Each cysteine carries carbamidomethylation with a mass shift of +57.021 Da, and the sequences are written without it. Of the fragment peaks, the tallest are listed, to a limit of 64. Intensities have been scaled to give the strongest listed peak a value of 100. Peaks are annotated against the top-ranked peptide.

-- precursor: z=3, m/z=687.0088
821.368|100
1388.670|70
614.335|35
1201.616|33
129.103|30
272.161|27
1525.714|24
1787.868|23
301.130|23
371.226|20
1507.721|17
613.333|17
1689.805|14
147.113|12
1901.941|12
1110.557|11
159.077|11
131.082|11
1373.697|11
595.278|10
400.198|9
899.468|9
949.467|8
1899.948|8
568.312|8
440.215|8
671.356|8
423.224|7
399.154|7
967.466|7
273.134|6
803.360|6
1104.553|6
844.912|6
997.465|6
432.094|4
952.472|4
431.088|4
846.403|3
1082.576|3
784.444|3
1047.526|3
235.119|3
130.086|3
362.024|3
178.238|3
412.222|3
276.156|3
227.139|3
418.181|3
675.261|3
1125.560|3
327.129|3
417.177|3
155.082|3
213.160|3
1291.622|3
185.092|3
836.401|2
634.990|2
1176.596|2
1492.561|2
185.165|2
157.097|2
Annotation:
y1 147.113
y2 276.156
y3 423.224
y5 595.278
y7 821.368
y8 949.467
y10 1176.596
y11 1291.622
y12 1388.670
y13 1525.714
y14(2+) 844.912
y15 1787.868
b2 159.077
b3 272.161
b4 371.226
b6 671.356
b9 997.465
b10 1110.557
y1-18 129.103
y1-17 130.086
y7-18 803.360
y13-18 1507.721
y14-17(2+) 836.401
a2 131.082
int IV-28 185.165
int IV 213.160
int HP 235.119
int YH-28 273.134
int YH 301.130
int PDN 327.129
int PEGD 399.154
int VYH 400.198
int KPEG 412.222
int PDNL 440.215
int PDNLK 568.312
int PEGDFE 675.261
Hits:
  SAIVYHPDNLKPEGDFEK (99%)
Modified residues: none
Error: -0.6 ppm
Intensity explained: 71%
Neutral mass: 2058.005 Da
Order not shown by the fragments: S1-A2, P12-E13, G14-D15

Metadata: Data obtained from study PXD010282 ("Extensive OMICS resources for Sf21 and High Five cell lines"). Species in the dataset: Spodoptera frugiperda and Trichoplusia ni. Sample conditions: strain: High Five; material: cells; extract: tryptic peptides, high pH reversed-phase prefractionated; method: MaxQuant Andromeda peak list, HCD FTMS. The peptides come from proteins digested with trypsin. Fragment peaks have been charge-reduced to 1+ wherever their charge could be determined.